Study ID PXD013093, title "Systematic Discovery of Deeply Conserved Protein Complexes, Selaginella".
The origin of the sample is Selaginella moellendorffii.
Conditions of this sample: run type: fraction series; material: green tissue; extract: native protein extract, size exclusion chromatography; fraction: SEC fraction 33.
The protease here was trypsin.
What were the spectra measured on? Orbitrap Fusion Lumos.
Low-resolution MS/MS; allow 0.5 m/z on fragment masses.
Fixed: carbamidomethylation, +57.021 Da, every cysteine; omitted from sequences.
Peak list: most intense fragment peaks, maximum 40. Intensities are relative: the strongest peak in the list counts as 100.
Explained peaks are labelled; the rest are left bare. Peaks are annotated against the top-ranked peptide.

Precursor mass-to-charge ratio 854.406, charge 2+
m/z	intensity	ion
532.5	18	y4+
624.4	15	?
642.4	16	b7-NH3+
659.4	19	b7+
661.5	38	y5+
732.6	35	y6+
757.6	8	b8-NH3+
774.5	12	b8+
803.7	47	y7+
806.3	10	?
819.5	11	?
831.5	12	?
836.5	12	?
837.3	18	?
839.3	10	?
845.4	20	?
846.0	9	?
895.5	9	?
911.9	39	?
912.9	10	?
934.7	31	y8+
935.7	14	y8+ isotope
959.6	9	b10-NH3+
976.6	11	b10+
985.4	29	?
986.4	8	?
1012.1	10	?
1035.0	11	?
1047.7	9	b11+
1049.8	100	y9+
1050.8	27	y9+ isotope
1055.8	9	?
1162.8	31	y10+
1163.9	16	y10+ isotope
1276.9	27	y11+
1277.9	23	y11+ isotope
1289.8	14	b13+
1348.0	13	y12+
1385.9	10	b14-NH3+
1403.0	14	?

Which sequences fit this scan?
{"ASDSANLDMAAELLMR": "99%"}

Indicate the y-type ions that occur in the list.
y4, y5, y6, y7, y8, y9, y10, y11 and y12.

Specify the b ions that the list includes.
b7, b8, b10, b11 and b13.

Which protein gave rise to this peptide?
glutamate synthase (ferredoxin) (SELMODRAFT_155359, D8SHF8), residues 245 to 260; the same sequence is also encoded elsewhere (other genes: 1).